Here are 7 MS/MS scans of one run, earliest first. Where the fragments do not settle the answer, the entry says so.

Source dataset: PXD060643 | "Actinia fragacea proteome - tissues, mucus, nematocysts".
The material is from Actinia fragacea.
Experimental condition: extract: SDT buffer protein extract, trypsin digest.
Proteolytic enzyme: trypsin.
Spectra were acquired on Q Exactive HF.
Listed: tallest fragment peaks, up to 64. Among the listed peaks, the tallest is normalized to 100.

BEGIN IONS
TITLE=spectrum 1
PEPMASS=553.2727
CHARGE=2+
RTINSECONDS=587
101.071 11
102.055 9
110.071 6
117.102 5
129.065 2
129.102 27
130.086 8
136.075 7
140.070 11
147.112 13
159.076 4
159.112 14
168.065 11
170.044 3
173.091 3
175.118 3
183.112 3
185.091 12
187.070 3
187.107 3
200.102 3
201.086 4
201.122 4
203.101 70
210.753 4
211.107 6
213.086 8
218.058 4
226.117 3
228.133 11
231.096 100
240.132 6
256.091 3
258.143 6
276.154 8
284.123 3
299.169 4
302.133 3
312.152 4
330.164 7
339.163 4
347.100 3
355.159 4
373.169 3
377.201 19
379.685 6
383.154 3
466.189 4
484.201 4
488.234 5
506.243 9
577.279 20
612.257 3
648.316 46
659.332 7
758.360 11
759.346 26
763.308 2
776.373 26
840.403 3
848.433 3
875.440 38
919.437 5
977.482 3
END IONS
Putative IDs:
#1 TEVQAAE(+14.02)SEK, probability 20%
#2 TEVQAAESE(+14.02)K, probability 15%
#3 something else, probability 65%
Too few site-determining ions to place the modification firmly.
Assigned peaks, assuming the first:
ion	m/z
Q immonium	101.071
E immonium	102.055
y1-H2O	129.102
y1-NH3	130.086
y1	147.112
internal QA	200.102
a2	203.101
b2-H2O	213.086
internal VQ	228.133
b2	231.096
y2-H2O	258.143
y2	276.154
internal AE(+14.02)S-H2O	284.123
internal VQA	299.169
internal AE(+14.02)S	302.133
b3-H2O	312.152
b3	330.164
internal AAE(+14.02)S	373.169
y7-H2O 2+	379.685
y4-H2O	488.234
y4	506.243
y5	577.279
y6	648.316
y7-H2O	758.360
y7-NH3	759.346
y7	776.373
y8	875.440

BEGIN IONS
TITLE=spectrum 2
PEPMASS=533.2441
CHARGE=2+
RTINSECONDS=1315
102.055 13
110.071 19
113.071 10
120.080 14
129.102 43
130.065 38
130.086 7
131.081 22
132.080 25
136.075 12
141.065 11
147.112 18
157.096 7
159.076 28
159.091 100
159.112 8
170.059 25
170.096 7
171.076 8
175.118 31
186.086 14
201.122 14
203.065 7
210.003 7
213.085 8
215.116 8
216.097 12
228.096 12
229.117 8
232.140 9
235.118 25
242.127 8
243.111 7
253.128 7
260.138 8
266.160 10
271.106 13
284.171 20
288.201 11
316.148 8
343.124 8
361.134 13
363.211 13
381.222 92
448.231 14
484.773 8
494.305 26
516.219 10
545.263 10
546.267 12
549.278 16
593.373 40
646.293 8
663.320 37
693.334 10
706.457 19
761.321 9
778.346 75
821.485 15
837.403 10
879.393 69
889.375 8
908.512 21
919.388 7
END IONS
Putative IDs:
#1 WTDNTC(+57.02)IR, probability 99%
Precursor error: +2.5 ppm
Assigned peaks:
ion	m/z
W immonium	159.091
y1	175.118
a2	260.138
y2	288.201
y3	448.231
y4	549.278
y5-NH3	646.293
y5	663.320
y6-NH3	761.321
y6	778.346
y7	879.393

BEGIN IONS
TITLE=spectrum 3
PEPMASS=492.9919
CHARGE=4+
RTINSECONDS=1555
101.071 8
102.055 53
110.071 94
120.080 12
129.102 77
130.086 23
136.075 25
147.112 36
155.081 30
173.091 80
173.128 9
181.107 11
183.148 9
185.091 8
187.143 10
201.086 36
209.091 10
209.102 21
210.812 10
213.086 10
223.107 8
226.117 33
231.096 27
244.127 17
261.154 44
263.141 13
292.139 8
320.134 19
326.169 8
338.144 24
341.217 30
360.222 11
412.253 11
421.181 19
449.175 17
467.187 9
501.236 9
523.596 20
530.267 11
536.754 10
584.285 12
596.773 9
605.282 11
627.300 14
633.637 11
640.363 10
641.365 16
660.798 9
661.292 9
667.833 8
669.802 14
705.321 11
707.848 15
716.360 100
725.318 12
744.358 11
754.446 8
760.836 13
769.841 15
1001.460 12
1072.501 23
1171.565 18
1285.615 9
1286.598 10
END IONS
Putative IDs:
#1 AEEAHPLDRFDEQAVNK, probability 99%
Precursor error: +2.4 ppm
Assigned peaks:
ion	m/z
Q immonium	101.071
E immonium	102.055
H immonium	110.071
F immonium	120.080
y1-H2O	129.102
y1-NH3	130.086
y1	147.112
a2	173.091
internal AH-CO	181.107
b2	201.086
internal AH	209.102
y2-NH3	244.127
y2	261.154
internal EAH-H2O	320.134
internal PLD	326.169
internal EAH	338.144
y3	360.222
internal EEAH	467.187
b9-H2O 2+	501.236
y13 3+	523.596
y11 2+	667.833
y12-NH3 2+	707.848
y12 2+	716.360
internal PLDRFD	744.358
b13-H2O 2+	760.836
b13 2+	769.841

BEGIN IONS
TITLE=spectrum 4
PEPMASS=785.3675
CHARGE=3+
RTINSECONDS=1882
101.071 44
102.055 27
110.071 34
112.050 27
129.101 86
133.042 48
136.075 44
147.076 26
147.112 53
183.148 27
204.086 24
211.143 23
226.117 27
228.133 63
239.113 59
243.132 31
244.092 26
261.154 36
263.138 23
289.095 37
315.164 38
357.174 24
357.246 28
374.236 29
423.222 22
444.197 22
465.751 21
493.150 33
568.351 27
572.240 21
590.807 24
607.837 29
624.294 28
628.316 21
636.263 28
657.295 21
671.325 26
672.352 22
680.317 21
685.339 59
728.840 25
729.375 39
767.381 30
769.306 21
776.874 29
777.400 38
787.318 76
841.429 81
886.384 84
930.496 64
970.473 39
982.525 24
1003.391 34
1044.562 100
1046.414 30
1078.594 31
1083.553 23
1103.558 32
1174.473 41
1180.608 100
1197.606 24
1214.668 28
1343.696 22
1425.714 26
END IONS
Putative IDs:
#1 THSESSTGVC(+57.02)QPLEGVGALC(+57.02)HK, probability 99%
Precursor error: +0.7 ppm
Assigned peaks:
ion	m/z
Q immonium	101.071
E immonium	102.055
H immonium	110.071
y1-H2O	129.101
C(cam) immonium	133.042
y1	147.112
internal VGA	228.133
b2	239.113
y3	444.197
y11 2+	590.807
y5	628.316
b12 2+	636.263
y6	685.339
y7-NH3	767.381
b8-H2O	769.306
b8	787.318
y8	841.429
b9	886.384
y9	970.473
b10	1046.414
y10	1083.553
b11	1174.473
y11	1180.608

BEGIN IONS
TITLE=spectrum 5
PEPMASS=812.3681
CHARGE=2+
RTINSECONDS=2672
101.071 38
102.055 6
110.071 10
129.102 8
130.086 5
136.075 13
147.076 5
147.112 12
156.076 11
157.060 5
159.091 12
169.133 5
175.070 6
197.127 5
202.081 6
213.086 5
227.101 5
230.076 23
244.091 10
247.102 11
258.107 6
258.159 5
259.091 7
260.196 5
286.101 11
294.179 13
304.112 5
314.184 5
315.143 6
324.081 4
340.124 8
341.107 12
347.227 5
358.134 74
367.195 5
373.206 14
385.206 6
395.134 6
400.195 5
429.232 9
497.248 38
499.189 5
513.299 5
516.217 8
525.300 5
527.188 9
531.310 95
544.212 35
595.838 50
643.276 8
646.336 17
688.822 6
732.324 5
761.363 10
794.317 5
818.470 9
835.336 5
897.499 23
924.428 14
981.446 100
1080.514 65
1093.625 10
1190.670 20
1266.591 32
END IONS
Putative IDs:
#1 NDQWVGYDDPSSLK, probability 99%
Precursor error: +0.2 ppm
Assigned peaks:
ion	m/z
Q immonium	101.071
y1-H2O	129.102
y1-NH3	130.086
Y immonium	136.075
internal SS-CO	147.076
y1	147.112
internal SS-H2O	157.060
W immonium	159.091
internal SS	175.070
a2	202.081
internal DP	213.086
b2	230.076
internal DQ	244.091
y2	260.196
internal QW	315.143
b3-H2O	340.124
b3-NH3	341.107
y3	347.227
b3	358.134
internal PSSL	385.206
y5-H2O	513.299
a4	516.217
b4-NH3	527.188
y5	531.310
b4	544.212
b5	643.276
y6	646.336
y12-H2O 2+	688.822
y7	761.363
y8	924.428
y9	981.446
y10	1080.514
y11	1266.591

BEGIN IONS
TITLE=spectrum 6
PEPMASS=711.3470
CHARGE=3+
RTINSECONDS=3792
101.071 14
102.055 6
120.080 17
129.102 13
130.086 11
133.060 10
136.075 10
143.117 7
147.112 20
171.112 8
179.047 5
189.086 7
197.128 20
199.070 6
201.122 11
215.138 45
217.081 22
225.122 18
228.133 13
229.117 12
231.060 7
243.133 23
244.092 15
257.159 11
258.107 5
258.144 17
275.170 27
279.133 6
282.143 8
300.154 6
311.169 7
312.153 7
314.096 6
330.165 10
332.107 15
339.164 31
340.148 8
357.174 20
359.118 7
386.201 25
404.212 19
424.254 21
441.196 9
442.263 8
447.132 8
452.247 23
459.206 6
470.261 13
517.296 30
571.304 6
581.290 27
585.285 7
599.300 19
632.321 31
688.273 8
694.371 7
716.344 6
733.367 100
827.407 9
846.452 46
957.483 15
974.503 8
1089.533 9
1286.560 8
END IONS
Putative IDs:
#1 ELGGLELDTDDQLTN(+0.98)IEQK, probability 99%
Precursor error: +1.1 ppm
Assigned peaks:
ion	m/z
Q immonium	101.071
a1	102.055
y1-H2O	129.102
y1-NH3	130.086
internal LG-CO	143.117
y1	147.112
internal LG	171.112
internal DT-CO	189.086
internal DT-H2O	199.070
internal LD-CO	201.122
a2	215.138
internal DT	217.081
b2-H2O	225.122
internal LGG	228.133
internal LD	229.117
internal DD	231.060
b2	243.133
internal DQ	244.092
y2-H2O	257.159
internal EQ	258.107
y2-NH3	258.144
y2	275.170
b3-H2O	282.143
b3	300.154
internal LDT-H2O	312.153
internal DTD-H2O	314.096
internal LDT	330.165
internal DTD	332.107
b4-H2O	339.164
b4	357.174
internal DDQ	359.118
y3-H2O	386.201
y3	404.212
a5	442.263
internal DTDD	447.132
b5-H2O	452.247
internal ELDT	459.206
b5	470.261
y4	517.296
a6	571.304
b6-H2O	581.290
b6	599.300
y5	632.321
b7-H2O	694.371
y6-NH3	716.344
y6	733.367
b8	827.407
y7	846.452
y8-NH3	957.483
y8	974.503
y9	1089.533
b12	1286.560

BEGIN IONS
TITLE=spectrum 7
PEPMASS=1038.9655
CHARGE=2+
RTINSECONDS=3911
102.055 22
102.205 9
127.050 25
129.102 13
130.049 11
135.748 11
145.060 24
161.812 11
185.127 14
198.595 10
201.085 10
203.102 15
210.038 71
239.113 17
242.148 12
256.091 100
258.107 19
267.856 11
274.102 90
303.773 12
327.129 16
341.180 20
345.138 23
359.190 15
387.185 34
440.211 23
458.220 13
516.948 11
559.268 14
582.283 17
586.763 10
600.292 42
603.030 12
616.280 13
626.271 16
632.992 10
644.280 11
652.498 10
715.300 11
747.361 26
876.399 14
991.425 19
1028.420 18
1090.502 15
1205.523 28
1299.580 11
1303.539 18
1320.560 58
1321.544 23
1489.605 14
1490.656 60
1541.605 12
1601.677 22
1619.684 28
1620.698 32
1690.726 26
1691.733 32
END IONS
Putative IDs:
#1 GSEIAEGIDDVDEFHTTEL, probability 99%
Precursor error: -0.3 ppm
Assigned peaks:
ion	m/z
E immonium	102.055
b2-H2O	127.050
b2	145.060
internal IA	185.127
internal AE	201.085
internal TT	203.102
internal HT	239.113
b3-H2O	256.091
internal AEG	258.107
b3	274.102
a4	359.190
b4	387.185
b5-H2O	440.211
b5	458.220
y5-H2O	582.283
y5	600.292
b7-H2O	626.271
b7	644.280
y6	747.361
y7	876.399
y8	991.425
y9	1090.502
y10	1205.523
y11	1320.560
y13	1490.656
y14-H2O	1601.677
y14	1619.684
y14 iso1	1620.698
y15	1690.726
y15 iso1	1691.733